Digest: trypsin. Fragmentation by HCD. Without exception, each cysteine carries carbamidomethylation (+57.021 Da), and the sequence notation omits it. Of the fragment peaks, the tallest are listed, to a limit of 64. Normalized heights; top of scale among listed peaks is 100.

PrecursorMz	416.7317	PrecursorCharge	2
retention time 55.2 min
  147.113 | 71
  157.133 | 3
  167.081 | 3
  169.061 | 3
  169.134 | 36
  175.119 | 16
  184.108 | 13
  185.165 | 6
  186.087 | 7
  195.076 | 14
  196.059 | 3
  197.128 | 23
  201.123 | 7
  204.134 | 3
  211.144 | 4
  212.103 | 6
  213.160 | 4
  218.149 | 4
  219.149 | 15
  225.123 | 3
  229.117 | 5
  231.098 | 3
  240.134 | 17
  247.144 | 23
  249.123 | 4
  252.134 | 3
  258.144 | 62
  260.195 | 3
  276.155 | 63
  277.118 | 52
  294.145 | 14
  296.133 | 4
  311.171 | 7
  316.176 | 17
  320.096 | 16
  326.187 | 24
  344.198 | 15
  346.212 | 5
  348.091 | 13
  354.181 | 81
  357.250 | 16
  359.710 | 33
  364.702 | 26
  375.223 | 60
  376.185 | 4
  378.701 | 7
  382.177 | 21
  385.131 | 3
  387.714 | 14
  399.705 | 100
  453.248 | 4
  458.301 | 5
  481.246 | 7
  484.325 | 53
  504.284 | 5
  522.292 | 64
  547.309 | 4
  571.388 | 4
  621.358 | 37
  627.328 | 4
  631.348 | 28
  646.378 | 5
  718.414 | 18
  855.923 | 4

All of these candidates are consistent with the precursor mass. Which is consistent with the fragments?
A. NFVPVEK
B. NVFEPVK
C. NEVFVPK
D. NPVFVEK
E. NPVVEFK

D: NPVFVEK. A count of matched b and y ions gives 5 for A, 3 for B, 3 for C, 9 for D and 7 for E.

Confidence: 0.99
Ion assignments: y1 = 147.113; y4 = 522.292; y2 = 276.155; y2-H2O = 258.144; y3 = 375.223; y5 = 621.358; y6²⁺ = 359.710; y6 = 718.414; internal-PVF = 344.198; b3-NH3 = 294.145; b2-NH3 = 195.076; a2 = 184.108; b3 = 311.171; b2 = 212.103; y4-H2O = 504.284; internal-VFV = 346.212; internal-FVE = 376.185